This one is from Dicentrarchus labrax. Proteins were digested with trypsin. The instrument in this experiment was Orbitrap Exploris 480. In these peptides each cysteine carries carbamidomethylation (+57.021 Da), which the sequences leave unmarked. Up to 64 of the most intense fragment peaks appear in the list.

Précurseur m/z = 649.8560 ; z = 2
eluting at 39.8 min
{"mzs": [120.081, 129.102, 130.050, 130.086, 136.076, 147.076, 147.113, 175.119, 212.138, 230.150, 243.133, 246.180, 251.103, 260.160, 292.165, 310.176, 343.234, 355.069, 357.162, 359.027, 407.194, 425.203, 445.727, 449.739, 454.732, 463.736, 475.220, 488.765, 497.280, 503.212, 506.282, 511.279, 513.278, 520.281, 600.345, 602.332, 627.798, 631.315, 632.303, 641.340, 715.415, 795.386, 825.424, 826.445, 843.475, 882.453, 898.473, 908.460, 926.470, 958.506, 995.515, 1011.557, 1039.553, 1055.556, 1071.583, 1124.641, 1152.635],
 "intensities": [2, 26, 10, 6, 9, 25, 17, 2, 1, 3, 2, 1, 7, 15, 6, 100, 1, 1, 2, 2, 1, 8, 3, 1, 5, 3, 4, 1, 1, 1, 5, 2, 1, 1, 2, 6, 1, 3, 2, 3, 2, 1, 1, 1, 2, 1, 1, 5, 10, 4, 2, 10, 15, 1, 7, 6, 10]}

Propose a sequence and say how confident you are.
#1 LGEGRQPSTILQ (prob. 99%)

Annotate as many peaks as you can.
mz,ion
147.08,y1
260.16,y2
513.28,b5
641.34,b6
825.42,b8
926.47,b9
463.74,b9^2
1039.55,b10
520.28,b10^2
1152.64,b11
130.05,y1-NH3
243.13,y2-NH3
908.46,b9-H2O
454.73,b9-H2O^2
511.28,b10-H2O^2
898.47,a9
1011.56,a10
1124.64,a11

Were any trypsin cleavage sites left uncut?
1, on the C-terminal side of R5.

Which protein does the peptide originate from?
coagulation factor Xa (A0A8C4HAE4), residues 367 to 378 (other genes whose proteins hold it: 1).